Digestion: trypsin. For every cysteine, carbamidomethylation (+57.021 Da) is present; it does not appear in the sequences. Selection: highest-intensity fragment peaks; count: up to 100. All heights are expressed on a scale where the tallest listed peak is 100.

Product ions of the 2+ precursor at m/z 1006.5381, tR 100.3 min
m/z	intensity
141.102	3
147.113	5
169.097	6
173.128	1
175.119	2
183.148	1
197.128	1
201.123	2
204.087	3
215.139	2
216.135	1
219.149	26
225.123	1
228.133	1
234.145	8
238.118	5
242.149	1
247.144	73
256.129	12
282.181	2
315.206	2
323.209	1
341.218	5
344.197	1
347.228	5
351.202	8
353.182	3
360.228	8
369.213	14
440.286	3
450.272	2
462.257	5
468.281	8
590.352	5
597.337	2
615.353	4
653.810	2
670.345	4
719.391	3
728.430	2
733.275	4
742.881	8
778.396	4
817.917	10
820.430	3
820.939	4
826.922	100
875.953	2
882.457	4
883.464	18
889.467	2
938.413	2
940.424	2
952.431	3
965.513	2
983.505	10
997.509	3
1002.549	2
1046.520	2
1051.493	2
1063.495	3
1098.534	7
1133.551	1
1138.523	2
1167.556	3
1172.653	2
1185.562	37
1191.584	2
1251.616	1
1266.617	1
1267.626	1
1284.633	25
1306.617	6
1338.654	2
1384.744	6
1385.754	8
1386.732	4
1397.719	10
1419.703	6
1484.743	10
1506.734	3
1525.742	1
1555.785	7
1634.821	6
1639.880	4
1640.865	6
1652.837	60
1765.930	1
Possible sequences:
* VFIPASLVSDTYEKDLSK: 99%
Molecular formula: C92H146N20O30
Matched intensity: 80%
Measured neutral mass: 2011.062 Da
Order not fixed by the main ion series: V1-F2
Peak assignments:
| m/z | ion |
|---|---|
| 141.102 | int(PA-CO) |
| 147.113 | y1 |
| 169.097 | int(PA) |
| 173.128 | int(SL-CO) |
| 201.123 | int(SL) |
| 216.135 | y2-H2O |
| 219.149 | a2 |
| 234.145 | y2 |
| 238.118 | int(PAS-H2O) |
| 247.144 | b2 |
| 256.129 | int(PAS) |
| 282.181 | int(IPA) |
| 347.228 | y3 |
| 360.228 | b3 |
| 369.213 | int(IPAS) |
| 462.257 | y4 |
| 468.281 | int(PASLV) |
| 590.352 | y5 |
| 597.337 | b6-H2O |
| 615.353 | b6 |
| 719.391 | y6 |
| 728.430 | b7 |
| 742.881 | y13++ |
| 778.396 | y14++ |
| 817.917 | y15-H2O++ |
| 826.922 | y15++ |
| 882.457 | y7 |
| 883.464 | y16++ |
| 983.505 | y8 |
| 1098.534 | y9 |
| 1167.556 | y10-H2O |
| 1185.562 | y10 |
| 1266.617 | y11-H2O |
| 1267.626 | y11-H2O M+1 |
| 1284.633 | y11 |
| 1397.719 | y12 |
| 1484.743 | y13 |
| 1555.785 | y14 |
| 1634.821 | y15-H2O |
| 1652.837 | y15 |
| 1765.930 | y16 |